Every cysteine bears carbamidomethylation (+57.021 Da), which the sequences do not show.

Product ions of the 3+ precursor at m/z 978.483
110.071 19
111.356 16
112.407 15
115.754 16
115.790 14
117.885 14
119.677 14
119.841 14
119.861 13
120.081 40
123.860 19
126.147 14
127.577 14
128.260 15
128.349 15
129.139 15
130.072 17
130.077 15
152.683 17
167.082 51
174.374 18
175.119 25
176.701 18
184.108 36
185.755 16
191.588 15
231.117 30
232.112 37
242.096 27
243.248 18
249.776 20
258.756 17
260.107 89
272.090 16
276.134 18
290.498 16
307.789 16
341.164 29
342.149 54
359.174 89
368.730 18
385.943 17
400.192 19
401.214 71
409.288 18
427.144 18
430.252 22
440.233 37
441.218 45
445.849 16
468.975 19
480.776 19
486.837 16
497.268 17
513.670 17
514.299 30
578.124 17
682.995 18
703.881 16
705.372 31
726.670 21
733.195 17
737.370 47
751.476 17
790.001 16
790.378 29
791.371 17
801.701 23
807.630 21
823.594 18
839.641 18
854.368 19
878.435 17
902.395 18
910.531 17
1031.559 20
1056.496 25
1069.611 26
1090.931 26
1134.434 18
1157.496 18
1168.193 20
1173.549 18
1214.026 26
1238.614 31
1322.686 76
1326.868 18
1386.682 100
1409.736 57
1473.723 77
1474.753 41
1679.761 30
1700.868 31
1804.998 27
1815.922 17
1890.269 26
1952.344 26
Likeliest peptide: QMVVLEEEFQNISPEELKM[Oxidation]ELPER (prob. 0.90)
Explained intensity: 41%
Cleavages seen: 11 of 23
Measured neutral mass: 2932.427 Da
Matched peaks: 175.119 y1 | 401.214 y3 | 514.299 y4 | 790.378 y6 | 1031.559 y8 | 1386.682 y11 | 1473.723 y12 | 737.370 y12++ | 1700.868 y14 | 1238.614 y20++ | 260.107 b2 | 359.174 b3 | 497.268 y4-NH3 | 1409.736 y12-CH4SO | 705.372 y12-CH4SO++ | 1173.549 y19-NH3++ | 242.096 b2-H2O | 341.164 b3-H2O | 342.149 b3-NH3 | 440.233 b4-H2O | 441.218 b4-NH3 | 232.112 a2 | 120.081 imm(F)

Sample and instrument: Organism(s): Homo sapiens. Sample conditions: clinical group: histologically normal; time: adult; material: natural killer cells; extract: SDS-PAGE gel protein fractionation; method: gel fractionation, LTQ Orbitrap Elite; fraction: 22. Proteolysis was carried out with trypsin. How were the ions fragmented? By HCD.